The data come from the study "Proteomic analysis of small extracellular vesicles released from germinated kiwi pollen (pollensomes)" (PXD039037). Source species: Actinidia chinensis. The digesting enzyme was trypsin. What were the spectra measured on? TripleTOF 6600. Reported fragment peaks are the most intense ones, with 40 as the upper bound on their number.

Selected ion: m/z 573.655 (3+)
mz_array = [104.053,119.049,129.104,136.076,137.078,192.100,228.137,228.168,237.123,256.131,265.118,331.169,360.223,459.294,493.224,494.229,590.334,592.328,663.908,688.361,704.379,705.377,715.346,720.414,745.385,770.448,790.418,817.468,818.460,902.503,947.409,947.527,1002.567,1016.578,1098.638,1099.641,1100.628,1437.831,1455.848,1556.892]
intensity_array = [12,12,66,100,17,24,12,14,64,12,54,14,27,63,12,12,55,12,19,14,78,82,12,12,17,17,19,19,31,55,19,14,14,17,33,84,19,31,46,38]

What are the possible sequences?
YTEVKPALLNMVAAAK
Certainty: near certain, 99%

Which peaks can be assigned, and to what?
360.22 = y4; 459.29 = y5; 590.33 = y6; 704.38 = y7; 817.47 = y8; 1098.64 = y11; 265.12 = b2; 493.22 = b4; 902.50 = b8; 129.10 = y1-H2O; 1437.83 = y14-NH3; 237.12 = a2; 228.14 = LN internal; 104.05 = M immonium; 136.08 = Y immonium; 137.08 = Y immonium M+1

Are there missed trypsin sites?
None were missed.

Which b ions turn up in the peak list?
b2, b4 and b8.

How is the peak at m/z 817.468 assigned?
Identity of m/z 817.468: y8 - the last 8 residues (LNMVAAAK), charge 1+.